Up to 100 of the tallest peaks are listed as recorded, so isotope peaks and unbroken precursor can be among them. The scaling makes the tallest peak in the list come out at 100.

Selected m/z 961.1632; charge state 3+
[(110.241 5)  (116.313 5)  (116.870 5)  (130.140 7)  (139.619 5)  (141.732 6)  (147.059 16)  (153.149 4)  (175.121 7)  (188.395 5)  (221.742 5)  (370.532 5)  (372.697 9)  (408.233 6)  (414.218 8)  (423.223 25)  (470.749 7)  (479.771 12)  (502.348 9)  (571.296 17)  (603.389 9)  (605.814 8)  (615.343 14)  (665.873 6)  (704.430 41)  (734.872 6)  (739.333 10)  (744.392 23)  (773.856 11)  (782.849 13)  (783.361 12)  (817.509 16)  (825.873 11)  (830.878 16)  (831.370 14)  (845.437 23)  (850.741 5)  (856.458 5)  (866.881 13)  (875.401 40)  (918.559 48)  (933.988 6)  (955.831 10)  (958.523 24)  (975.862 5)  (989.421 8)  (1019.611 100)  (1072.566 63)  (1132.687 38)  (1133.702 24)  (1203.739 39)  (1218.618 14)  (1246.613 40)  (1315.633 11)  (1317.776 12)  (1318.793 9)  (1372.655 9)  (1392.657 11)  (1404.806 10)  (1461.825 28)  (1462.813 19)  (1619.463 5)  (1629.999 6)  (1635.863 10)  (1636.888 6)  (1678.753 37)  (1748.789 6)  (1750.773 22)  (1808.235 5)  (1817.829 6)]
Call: (tmt)-TFHETLNC(pam)C(pam)GSNALTTLTTTILR
Estimated confidence: 0.99
Precursor error: +0.0 ppm; Bonds covered: 17 of 22; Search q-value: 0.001; Taxon: Mus musculus; Order not fixed by the main ion series: T1-H3, T19-L22
Ion assignments:
  175.121 y1
  603.389 y5
  704.430 y6
  817.509 y7
  918.559 y8
  1019.611 y9
  1132.687 y10
  1203.739 y11
  1317.776 y12
  1404.806 y13
  1461.825 y14
  1635.863 y15
  615.343 b3
  744.392 b4
  372.697 b4++
  845.437 b5
  423.223 b5++
  958.523 b6
  479.771 b6++
  1072.566 b7
  1246.613 b8
  739.333 b10++
  782.849 b11++
  1678.753 b12
  875.401 b13++
  414.218 b5-H2O++
  773.856 b11-H2O++
  830.878 b12-H2O++
  866.881 b13-NH3++
  1218.618 a8
  130.140 tag reporter

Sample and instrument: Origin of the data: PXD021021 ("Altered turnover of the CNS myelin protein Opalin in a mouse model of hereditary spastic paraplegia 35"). Organism: Mus musculus. Sample conditions: material: brain myelin; mixed conditions: wild type and FA2H knockout at 6, 13 and 17 months. Protease: trypsin. Instrument | LTQ Orbitrap Velos. Charge deconvolution was applied to those fragments whose charge was readable.